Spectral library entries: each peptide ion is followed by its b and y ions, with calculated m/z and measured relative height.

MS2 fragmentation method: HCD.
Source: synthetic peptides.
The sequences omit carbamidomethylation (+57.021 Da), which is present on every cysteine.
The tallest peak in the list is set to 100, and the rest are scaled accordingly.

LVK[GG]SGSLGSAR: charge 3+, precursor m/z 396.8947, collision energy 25
167.098, 1 [y3++]; 175.119, 3 [y1+]; 195.608, 2 [y4++];
213.160, 8 [b2+]; 246.156, 4 [y2+]; 252.150, 5 [y5++];
333.188, 12 [y3+]; 343.695, 1 [b6++]; 390.210, 100 [y4+];
455.298, 2 [b3+]; 488.762, 19 [y9++]; 503.294, 12 [y5+];
538.296, 5 [y10++]; 542.330, 1 [b4+]; 590.326, 3 [y6+];
599.351, 1 [b5+]; 647.347, 5 [y7+]; 686.383, 11 [b6+];
734.379, 7 [y8+]

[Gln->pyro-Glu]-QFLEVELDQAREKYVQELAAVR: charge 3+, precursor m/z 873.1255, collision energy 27
175.119, 10 [y1+]; 274.187, 2 [y2+]; 345.224, 3 [y3+];
372.192, 52 [b3+]; 393.727, 3 [y7++]; 416.262, 8 [y4+];
501.234, 65 [b4+]; 524.793, 2 [y9++]; 529.346, 12 [y5+];
588.840, 7 [y10++]; 600.303, 27 [b5+]; 653.362, 2 [y11++];
658.388, 17 [y6+]; 729.345, 15 [b6+]; 731.412, 9 [y12++];
766.931, 11 [y13++]; 786.447, 28 [y7+]; 830.960, 41 [y14++];
842.429, 5 [b7+]; 866.931, 18 [b14++]; 885.515, 20 [y8+];
888.474, 48 [y15++]; 916.465, 13 [b15++]; 945.016, 45 [y16++];
980.494, 5 [b16++]; 1009.537, 100 [y17++]; 1045.016, 3 [b17++];
1048.579, 18 [y9+]; 1059.071, 60 [y18++]; 1101.557, 3 [b18++];
1123.592, 22 [y19++]; 1441.696, 3 [b12+]; 1569.791, 3 [b13+]

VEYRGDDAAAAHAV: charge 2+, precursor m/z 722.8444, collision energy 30
229.118, 2 [b2+]; 326.182, 37 [y3+]; 397.219, 6 [y4+];
468.257, 4 [y5+]; 489.220, 6 [b9++]; 524.738, 15 [b10++];
560.257, 3 [b11++]; 605.304, 2 [b5+]; 608.789, 24 [y12++];
610.331, 5 [y7+]; 628.786, 86 [b12++]; 664.305, 71 [b13++];
673.310, 12 [y13++]; 720.331, 5 [b6+]; 725.358, 3 [y8+];
835.358, 15 [b7+]; 906.395, 3 [b8+]; 977.432, 10 [b9+];
1048.469, 18 [b10+]; 1119.506, 100 [b11+]

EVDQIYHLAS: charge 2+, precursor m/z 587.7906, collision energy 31
106.050, 43 [y1+]; 177.087, 26 [y2+]; 229.118, 52 [b2+];
427.230, 87 [y4+]; 472.204, 13 [b4+]; 590.293, 100 [y5+];
703.377, 38 [y6+]; 831.436, 24 [y7+]; 885.410, 14 [b7+];
946.463, 90 [y8+]

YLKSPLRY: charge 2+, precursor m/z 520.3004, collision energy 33
182.081, 10 [y1+]; 274.663, 2 [y4++]; 277.155, 9 [b2+];
295.171, 1 [b5++]; 338.182, 2 [y2+]; 382.227, 29 [y6++];
405.250, 2 [b3+]; 429.763, 5 [b7++]; 438.769, 14 [y7++];
451.266, 1 [y3+]; 492.282, 9 [b4+]; 548.319, 55 [y4+];
635.351, 100 [y5+]; 763.446, 90 [y6+]; 876.530, 10 [y7+]

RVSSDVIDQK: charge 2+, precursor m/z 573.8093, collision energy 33
147.113, 18 [y1+]; 275.171, 29 [y2+]; 322.672, 2 [b6++];
379.214, 2 [b7++]; 390.198, 16 [y3+]; 430.241, 1 [b4+];
503.282, 4 [y4+]; 545.268, 47 [b5+]; 602.351, 5 [y5+];
644.336, 50 [b6+]; 757.420, 32 [b7+]; 872.447, 100 [b8+];
891.442, 1 [y8+]; 1000.506, 15 [b9+]